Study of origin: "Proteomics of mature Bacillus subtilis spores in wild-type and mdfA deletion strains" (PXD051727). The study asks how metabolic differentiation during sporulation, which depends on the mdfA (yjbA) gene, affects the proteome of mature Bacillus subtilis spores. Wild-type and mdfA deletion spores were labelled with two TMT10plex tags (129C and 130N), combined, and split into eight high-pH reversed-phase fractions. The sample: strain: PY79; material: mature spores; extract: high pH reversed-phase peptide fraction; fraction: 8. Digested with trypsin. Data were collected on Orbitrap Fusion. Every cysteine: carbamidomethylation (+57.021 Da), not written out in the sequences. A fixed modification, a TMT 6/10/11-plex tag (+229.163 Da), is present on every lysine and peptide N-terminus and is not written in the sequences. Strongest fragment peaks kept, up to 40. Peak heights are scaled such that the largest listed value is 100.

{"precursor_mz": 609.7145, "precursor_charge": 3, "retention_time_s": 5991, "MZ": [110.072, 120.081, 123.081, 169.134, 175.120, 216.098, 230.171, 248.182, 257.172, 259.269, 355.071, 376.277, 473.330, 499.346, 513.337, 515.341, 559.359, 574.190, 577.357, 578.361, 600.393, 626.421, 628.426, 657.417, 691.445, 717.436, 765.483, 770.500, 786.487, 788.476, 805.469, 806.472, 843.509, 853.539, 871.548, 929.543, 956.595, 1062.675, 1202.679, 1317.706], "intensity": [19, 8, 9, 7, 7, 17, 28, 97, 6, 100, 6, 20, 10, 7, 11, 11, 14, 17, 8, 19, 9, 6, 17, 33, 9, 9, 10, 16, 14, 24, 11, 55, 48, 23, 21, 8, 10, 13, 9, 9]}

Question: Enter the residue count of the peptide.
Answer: The peptide has 17 residues.

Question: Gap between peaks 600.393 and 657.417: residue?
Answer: It works out to 57.024, which fits glycine (G) (residue mass 57.021).

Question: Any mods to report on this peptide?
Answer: No, nothing to report.

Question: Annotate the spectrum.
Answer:
175.120 y1
559.359 y5
786.487 y8
843.509 y9
956.595 y10
499.346 b3
600.393 b4
657.417 b5
770.500 b6
871.548 b7
577.357 y12-NH3 2+
853.539 b7-H2O
230.171 cleaved tag

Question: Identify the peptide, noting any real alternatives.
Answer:
* VGLTGLTLGGGIGLLTR, very high

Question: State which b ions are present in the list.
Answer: b3, b4, b5, b6 and b7.

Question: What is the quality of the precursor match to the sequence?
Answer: The theoretical m/z is 609.7137, which gives an error of +1.3 ppm.